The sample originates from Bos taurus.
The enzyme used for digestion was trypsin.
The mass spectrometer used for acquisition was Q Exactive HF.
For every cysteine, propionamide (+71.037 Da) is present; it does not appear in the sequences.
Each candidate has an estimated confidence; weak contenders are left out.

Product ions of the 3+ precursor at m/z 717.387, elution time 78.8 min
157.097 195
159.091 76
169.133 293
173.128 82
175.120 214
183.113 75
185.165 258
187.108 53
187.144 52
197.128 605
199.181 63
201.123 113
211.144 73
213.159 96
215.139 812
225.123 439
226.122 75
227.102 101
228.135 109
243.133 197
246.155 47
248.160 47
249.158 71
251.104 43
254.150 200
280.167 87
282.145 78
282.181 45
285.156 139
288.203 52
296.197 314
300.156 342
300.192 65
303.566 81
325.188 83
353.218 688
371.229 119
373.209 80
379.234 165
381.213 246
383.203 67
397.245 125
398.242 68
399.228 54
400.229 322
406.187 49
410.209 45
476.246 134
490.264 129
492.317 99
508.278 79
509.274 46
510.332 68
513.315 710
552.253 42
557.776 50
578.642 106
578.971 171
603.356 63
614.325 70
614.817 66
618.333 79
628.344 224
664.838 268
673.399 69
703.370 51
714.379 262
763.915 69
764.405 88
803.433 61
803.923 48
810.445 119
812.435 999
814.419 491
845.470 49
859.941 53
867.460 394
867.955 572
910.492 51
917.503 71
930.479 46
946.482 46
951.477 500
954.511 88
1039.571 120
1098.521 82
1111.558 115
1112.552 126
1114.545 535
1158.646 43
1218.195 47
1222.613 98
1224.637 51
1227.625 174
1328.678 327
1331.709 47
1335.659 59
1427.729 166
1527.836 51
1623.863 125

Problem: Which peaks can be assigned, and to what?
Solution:
- 175.120: y1 +R
- 400.229: y3 +PQ
- 513.315: y4 +L
- 628.344: y5 +D
- 814.419: y6 +W
- 951.477: y7 +H
- 476.246: y7++
- 1114.545: y8 +Y
- 557.776: y8++
- 1227.625: y9 +L
- 614.325: y9++
- 1328.678: y10 +T
- 664.838: y10++
- 1427.729: y11 +V
- 714.379: y11++
- 763.915: y12++ +V
- 1623.863: y13 +P
- 812.435: y13++
- 954.511: y16++ +GVQ
- 243.133: b2 +EL
- 300.156: b3 +G
- 399.228: b4 +V
- 383.203: y3-NH3
- 803.433: y13-H2O++
- 803.923: y13-NH3++
- 867.955: y14-NH3++
- 917.503: y15-NH3++
- 225.123: b2-H2O
- 282.145: b3-H2O
- 381.213: b4-H2O
- 509.274: b5-H2O
- 867.460: b15-NH3++
- 215.139: a2
- 371.229: a4
- 157.097: GV internal
- 169.133: PV-CO internal
- 173.128: VT-CO internal
- 183.113: VT-H2O internal
- 197.128: PV internal
- 201.123: VT internal
- 211.144: LP internal
- 228.135: VQ internal
- 282.181: VVT-H2O internal
- 285.156: GVQ internal
- 296.197: PVV internal
- 300.192: VVT internal
- 325.188: VQP internal
- 397.245: PVVT internal
- 398.242: LGVQ internal
- 510.332: PVVTL internal
- 159.091: W immonium

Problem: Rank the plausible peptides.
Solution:
1) ELGVQPVVTLYHWDLPQR | 99%

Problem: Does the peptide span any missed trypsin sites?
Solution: It has none.

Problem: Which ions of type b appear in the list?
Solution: b2, b3 and b4.

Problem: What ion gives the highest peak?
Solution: That's y13++ at m/z 812.435, in other words the last 13 residues (PVVTLYHWDLPQR), charge 2+.